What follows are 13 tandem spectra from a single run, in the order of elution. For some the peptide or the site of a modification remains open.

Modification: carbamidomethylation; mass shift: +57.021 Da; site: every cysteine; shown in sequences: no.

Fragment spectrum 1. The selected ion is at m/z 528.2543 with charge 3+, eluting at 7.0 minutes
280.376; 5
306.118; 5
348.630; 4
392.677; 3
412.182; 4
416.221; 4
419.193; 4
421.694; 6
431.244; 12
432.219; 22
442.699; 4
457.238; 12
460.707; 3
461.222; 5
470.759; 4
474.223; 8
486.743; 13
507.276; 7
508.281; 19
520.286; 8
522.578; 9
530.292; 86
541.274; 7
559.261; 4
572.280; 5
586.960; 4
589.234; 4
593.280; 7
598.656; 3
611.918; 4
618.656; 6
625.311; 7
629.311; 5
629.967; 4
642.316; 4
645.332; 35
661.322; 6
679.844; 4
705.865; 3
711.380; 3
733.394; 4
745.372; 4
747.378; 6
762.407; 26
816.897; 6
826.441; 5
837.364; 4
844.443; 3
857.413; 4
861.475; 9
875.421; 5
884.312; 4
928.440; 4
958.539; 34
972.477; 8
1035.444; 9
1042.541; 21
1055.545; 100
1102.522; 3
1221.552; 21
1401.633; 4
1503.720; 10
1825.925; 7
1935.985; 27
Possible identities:
#1 HSEKEPETNVAEGR | probable, 90%
Source protein: Matrix-remodeling-associated protein 5 (MXRA5, Q9NR99) | Precursor neutral mass: 1581.741 Da
Assignments: 419.193 is b(7)++ | 432.219 is y(4) | 460.707 is b(8)-H2O++ | 486.743 is y(9)++ | 522.578 is parent-NH3+++ | 645.332 is y(6) | 679.844 is y(12)++ | 837.364 is b(7) | 857.413 is y(8)-H2O | 875.421 is y(8) | 972.477 is y(9) | 1035.444 is b(9)-NH3

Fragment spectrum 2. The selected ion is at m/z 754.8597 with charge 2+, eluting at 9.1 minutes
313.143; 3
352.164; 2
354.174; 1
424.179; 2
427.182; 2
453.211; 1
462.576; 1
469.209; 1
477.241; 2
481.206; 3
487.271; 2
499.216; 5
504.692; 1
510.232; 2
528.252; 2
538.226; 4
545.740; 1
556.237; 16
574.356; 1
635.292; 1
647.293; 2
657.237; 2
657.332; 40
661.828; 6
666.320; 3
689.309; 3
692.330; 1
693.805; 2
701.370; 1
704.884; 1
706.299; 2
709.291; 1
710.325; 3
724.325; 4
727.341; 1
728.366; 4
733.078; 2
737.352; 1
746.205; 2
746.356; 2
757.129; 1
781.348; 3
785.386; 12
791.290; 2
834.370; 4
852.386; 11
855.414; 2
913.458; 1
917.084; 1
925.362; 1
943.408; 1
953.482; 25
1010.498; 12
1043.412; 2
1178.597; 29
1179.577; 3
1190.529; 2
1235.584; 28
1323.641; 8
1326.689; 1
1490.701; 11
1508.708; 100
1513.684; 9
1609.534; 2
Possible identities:
#1 TLPQGGSSGPAHDER | uncertain, 60%
#2 something unlisted | uncertain, 40%
Precursor neutral mass: 1507.705 Da
Assignments: 469.209 is y(9)-H2O++ | 556.237 is y(4) | 724.325 is y(6) | 728.366 is b(8) | 746.356 is parent-NH3++ | 781.348 is y(7) | 785.386 is b(9) | 953.482 is b(11) | 1508.708 is parent

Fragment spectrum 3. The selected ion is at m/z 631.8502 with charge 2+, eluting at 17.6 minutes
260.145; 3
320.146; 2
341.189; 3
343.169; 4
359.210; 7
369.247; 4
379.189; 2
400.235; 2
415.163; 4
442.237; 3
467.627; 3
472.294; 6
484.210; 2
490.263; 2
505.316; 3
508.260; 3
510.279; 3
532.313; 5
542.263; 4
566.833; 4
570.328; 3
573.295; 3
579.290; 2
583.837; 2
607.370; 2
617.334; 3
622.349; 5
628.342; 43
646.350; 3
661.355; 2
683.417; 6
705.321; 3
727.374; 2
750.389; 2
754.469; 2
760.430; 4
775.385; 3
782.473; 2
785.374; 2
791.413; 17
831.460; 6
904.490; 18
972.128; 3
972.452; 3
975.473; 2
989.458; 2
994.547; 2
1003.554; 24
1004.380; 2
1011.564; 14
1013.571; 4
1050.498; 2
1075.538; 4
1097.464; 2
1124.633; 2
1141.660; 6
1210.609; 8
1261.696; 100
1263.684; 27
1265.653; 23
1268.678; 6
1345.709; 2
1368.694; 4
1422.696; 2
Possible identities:
#1 MKVIYPAVEGR | probable, 90%
Source protein: 5'-nucleotidase (NT5E, P21589) | Precursor neutral mass: 1261.686 Da
Assignments: 260.145 is b(2) | 343.169 is y(3)-H2O | 359.210 is b(3) | 442.237 is y(4)-H2O | 472.294 is b(4) | 628.342 is y(6) | 791.413 is y(7) | 904.490 is y(8) | 1003.554 is y(9)

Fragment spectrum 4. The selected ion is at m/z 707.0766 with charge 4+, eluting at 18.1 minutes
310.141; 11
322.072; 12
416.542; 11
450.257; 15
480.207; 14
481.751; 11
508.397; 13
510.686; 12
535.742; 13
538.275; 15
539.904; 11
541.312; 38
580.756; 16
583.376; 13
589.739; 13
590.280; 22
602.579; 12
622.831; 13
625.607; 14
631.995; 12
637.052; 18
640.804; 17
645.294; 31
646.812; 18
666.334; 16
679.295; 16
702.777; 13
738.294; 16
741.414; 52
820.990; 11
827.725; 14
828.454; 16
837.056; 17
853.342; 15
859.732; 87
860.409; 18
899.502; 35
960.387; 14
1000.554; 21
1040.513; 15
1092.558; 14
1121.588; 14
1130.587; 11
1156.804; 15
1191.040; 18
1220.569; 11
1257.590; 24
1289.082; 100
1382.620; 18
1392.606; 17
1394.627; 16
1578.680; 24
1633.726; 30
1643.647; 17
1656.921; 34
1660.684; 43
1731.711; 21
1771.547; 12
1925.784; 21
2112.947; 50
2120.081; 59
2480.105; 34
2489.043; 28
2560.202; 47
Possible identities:
#1 FTPTETNKAEQCCEETASSISLHGK | probable, 90%
Source protein: Complement component C9 (C9, P02748) | Precursor neutral mass: 2824.277 Da
Assignments: 450.257 is y(9)++ | 541.312 is y(5) | 741.414 is y(7) | 828.454 is y(8) | 859.732 is y(23)+++ | 899.502 is y(9) | 1000.554 is y(10) | 1289.082 is y(23)++ | 1578.680 is y(14) | 2480.105 is y(22)

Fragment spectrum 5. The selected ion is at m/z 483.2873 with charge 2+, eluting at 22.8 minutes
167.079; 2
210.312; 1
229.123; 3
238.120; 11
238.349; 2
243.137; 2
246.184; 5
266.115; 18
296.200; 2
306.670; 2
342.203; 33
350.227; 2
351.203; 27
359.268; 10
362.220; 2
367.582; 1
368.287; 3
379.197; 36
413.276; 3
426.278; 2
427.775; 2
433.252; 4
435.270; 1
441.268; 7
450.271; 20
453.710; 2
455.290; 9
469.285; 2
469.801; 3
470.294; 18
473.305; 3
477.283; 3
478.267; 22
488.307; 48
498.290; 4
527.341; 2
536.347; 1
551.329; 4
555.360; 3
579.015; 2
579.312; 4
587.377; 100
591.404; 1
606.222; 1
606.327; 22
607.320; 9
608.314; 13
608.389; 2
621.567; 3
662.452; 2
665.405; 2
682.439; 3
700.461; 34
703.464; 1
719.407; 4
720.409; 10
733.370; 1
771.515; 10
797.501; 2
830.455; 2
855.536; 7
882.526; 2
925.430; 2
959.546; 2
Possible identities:
#1 VPPSPELVK | favoured, 80%
#2 something unlisted | outside chance, 20%
Precursor neutral mass: 964.560 Da
Assignments: 246.184 is y(2) | 359.268 is y(3) | 450.271 is a(5) | 470.294 is y(4)-H2O | 478.267 is b(5) | 488.307 is y(4) | 607.320 is b(6) | 720.409 is b(7)

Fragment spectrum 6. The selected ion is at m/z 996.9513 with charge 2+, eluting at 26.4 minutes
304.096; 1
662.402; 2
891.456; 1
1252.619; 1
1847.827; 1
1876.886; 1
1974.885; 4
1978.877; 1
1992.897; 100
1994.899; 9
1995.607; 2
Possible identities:
#1 DMGFQYSCINDYRPVK | uncertain, 60%
#2 something unlisted | uncertain, 40%
Precursor neutral mass: 1991.888 Da
Assignments: 304.096 is b(3) | 662.402 is y(5) | 891.456 is y(7) | 1992.897 is parent

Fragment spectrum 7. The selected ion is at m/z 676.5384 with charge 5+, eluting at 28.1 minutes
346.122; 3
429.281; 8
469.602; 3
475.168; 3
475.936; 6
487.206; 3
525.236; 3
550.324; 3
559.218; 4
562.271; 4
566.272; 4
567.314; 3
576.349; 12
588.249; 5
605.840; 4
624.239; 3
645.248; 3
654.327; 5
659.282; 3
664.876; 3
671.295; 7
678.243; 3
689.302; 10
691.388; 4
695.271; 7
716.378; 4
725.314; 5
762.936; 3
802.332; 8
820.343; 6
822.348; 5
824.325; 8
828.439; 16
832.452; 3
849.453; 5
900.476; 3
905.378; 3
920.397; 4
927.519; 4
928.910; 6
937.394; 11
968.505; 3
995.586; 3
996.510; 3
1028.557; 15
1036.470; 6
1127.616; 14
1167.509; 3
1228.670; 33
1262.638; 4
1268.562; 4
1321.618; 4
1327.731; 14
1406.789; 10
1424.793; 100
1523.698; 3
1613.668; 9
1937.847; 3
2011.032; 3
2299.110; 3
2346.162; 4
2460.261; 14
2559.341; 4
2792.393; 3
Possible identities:
#1 LESEETMVLEAHDAQGDVPVTVTVHDFPGKK | secure, 99%
Source protein: Complement C3 (C3, P01024) | Precursor neutral mass: 3377.656 Da
Assignments: 429.281 is y(4) | 475.168 is int(ESEE) | 576.349 is y(5) | 588.249 is b(5) | 605.840 is y(11)-H2O++ | 671.295 is b(6)-H2O | 689.302 is b(6) | 691.388 is y(6) | 716.378 is y(20)+++ | 802.332 is b(7)-H2O | 820.343 is b(7) | 828.439 is y(7) | 927.519 is y(8) | 996.510 is y(19)-H2O++ | 1028.557 is y(9) | 1127.616 is y(10) | 1228.670 is y(11) | 1327.731 is y(12) | 1406.789 is y(13)-H2O | 1424.793 is y(13) | 1937.847 is b(18)-NH3 | 2460.261 is y(23) | 2559.341 is y(24)

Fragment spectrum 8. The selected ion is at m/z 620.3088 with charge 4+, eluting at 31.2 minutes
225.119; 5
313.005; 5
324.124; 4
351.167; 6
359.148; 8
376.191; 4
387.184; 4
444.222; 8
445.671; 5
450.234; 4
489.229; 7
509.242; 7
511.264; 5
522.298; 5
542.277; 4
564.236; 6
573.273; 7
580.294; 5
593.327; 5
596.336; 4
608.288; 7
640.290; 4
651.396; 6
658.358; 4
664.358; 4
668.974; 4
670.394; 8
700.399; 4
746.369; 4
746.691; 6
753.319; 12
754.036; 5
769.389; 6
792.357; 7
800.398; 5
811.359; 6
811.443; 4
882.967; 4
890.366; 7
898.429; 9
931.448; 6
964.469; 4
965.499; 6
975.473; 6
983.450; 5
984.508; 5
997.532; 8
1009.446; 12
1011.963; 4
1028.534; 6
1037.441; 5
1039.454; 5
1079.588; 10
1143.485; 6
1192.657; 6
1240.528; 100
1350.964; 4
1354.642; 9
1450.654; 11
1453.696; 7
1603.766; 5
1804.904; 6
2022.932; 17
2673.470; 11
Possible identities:
#1 LQTIWKEEPIPCTAHWHFGQ | probable, 90%
Source protein: Ribosyldihydronicotinamide dehydrogenase [quinone] (NQO2, P16083) | Precursor neutral mass: 2477.206 Da
Assignments: 225.119 is b(2)-NH3 | 351.167 is y(3) | 387.184 is int(KEE) | 444.222 is int(WKE) | 746.369 is y(18)+++ | 811.359 is y(6) | 983.450 is y(8) | 1011.963 is y(16)++ | 1028.534 is b(8) | 1143.485 is y(9) | 1240.528 is y(10) | 1450.654 is y(12) | 1804.904 is b(15) | 2022.932 is y(16)

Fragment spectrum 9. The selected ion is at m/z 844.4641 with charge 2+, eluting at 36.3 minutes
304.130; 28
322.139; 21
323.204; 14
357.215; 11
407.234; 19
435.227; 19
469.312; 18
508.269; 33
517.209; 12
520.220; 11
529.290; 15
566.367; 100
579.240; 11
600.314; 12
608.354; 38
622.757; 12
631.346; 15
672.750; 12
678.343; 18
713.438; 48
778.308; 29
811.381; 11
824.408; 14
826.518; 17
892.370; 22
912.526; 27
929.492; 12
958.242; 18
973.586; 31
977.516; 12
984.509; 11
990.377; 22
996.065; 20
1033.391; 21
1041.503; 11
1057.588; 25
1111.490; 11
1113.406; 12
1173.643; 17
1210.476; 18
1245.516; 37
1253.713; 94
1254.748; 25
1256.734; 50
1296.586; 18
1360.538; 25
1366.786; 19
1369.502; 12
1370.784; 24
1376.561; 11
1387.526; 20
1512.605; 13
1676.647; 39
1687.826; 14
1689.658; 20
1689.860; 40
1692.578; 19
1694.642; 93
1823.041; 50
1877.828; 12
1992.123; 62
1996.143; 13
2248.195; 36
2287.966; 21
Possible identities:
#1 GTYIPVPIVSELQSGK | uncertain, 60%
#2 something unlisted | uncertain, 40%
Precursor neutral mass: 1686.914 Da
Assignments: 304.130 is b(3)-H2O | 322.139 is b(3) | 435.227 is b(4) | 529.290 is y(10)++ | 631.346 is b(6) | 1057.588 is y(10) | 1253.713 is y(12) | 1366.786 is y(13)

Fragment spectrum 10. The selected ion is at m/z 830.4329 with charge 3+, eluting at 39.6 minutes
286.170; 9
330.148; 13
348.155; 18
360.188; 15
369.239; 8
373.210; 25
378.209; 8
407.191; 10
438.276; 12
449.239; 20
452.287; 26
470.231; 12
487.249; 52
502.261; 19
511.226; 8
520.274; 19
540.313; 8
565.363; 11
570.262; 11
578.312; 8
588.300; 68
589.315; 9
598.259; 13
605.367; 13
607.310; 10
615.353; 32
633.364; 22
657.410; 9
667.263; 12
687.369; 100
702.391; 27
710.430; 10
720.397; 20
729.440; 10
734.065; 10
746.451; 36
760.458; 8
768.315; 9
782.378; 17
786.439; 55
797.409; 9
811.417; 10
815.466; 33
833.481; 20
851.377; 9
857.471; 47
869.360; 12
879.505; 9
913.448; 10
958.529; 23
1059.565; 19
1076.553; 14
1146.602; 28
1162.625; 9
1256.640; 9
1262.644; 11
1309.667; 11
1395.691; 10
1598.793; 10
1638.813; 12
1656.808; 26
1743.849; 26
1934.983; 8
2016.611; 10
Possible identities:
#1 YTIAALLSPYSYSTTAVVTNPKE | secure, 99%
Source protein: Transthyretin (TTR, P02766) | Precursor neutral mass: 2488.277 Da
Assignments: 330.148 is int(SPY-H2O) | 348.155 is int(SPY) | 360.188 is b(3)-H2O | 373.210 is y(3) | 378.209 is b(3) | 449.239 is b(4) | 470.231 is y(4)-NH3 | 487.249 is y(4) | 502.261 is b(5)-H2O | 520.274 is b(5) | 588.300 is y(5) | 605.367 is a(6) | 615.353 is b(6)-H2O | 633.364 is b(6) | 687.369 is y(6) | 746.451 is b(7) | 786.439 is y(7) | 815.466 is b(8)-H2O | 833.481 is b(8) | 857.471 is y(8) | 958.529 is y(9) | 1059.565 is y(10) | 1146.602 is y(11) | 1162.625 is b(11)-H2O | 1309.667 is y(12) | 1638.813 is y(15)-H2O | 1656.808 is y(15) | 1743.849 is y(16)

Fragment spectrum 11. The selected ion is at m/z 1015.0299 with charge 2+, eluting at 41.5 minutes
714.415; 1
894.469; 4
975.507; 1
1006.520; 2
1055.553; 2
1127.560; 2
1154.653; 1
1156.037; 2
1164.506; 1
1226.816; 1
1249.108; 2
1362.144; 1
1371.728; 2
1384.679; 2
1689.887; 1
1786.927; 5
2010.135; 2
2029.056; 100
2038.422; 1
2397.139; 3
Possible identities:
#1 NKPGVYTDVAYYLAWIR | probable, 90%
Source protein: Coagulation factor XII (F12, P00748) | Precursor neutral mass: 2028.045 Da
Assignments: 1006.520 is parent-NH3++ | 1055.553 is y(8) | 1154.653 is y(9) | 1689.887 is y(14) | 1786.927 is y(15) | 2029.056 is parent

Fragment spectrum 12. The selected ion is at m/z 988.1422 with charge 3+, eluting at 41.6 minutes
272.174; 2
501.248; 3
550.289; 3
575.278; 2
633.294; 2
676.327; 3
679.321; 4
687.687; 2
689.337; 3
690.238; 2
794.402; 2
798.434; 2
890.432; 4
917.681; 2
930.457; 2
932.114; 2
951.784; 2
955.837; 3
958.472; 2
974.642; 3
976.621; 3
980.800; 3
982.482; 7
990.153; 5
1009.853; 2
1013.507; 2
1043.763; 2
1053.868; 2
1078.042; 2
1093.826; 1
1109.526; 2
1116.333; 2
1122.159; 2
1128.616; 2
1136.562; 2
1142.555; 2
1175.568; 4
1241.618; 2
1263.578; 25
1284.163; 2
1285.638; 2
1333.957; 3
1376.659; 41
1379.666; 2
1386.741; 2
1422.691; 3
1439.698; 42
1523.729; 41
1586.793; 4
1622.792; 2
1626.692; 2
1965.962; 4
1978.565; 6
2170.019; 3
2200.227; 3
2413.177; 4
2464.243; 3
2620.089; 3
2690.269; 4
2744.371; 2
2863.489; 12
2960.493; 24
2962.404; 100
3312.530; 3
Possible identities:
#1 HRGVYSSDVFDIFPGTYQTLEMFPR | probable, 90%
Source protein: Ceruloplasmin (CP, P00450) | Precursor neutral mass: 2961.405 Da
Assignments: 272.174 is y(2) | 501.248 is b(9)++ | 550.289 is y(4) | 679.321 is y(5) | 890.432 is y(23)+++ | 982.482 is parent-NH3+++ | 1142.555 is b(20)++ | 1175.568 is y(20)++ | 1263.578 is b(11) | 1285.638 is y(10) | 1376.659 is b(12) | 1422.691 is y(12)-NH3 | 1439.698 is y(12) | 1523.729 is b(13) | 1586.793 is y(13) | 2413.177 is b(21)

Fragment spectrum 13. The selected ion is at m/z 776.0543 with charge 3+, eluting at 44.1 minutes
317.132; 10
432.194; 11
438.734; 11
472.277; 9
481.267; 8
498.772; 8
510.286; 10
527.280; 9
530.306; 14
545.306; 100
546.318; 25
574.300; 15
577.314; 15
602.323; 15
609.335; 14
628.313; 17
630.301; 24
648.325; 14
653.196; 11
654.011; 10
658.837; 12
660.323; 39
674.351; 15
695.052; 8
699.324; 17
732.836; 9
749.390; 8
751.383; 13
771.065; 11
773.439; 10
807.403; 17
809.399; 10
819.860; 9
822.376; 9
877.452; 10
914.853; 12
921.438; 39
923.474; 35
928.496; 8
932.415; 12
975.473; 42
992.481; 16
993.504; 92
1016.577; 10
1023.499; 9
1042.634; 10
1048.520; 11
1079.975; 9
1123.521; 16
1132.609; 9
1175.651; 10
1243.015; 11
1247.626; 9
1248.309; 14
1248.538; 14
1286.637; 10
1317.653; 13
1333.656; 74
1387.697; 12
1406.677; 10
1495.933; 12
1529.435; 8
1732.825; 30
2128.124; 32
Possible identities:
#1 MLTATQYIAPLMANFDPSVSR | probable, 90%
Source protein: Plexin domain-containing protein 2 (PLXDC2, Q6UX71) | Precursor neutral mass: 2325.141 Da
Assignments: 545.306 is y(5) | 628.313 is b(6)-H2O | 660.323 is y(6) | 807.403 is y(7) | 809.399 is b(7) | 921.438 is y(8) | 992.481 is y(9) | 993.504 is b(9) | 1123.521 is y(10) | 1317.653 is b(12)-NH3 | 1333.656 is y(12) | 1387.697 is b(13)-H2O

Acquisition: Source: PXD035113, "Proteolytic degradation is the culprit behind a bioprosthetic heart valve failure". The biological source of the sample is Homo sapiens. The digest was prepared with trypsin. Recorded on maXis.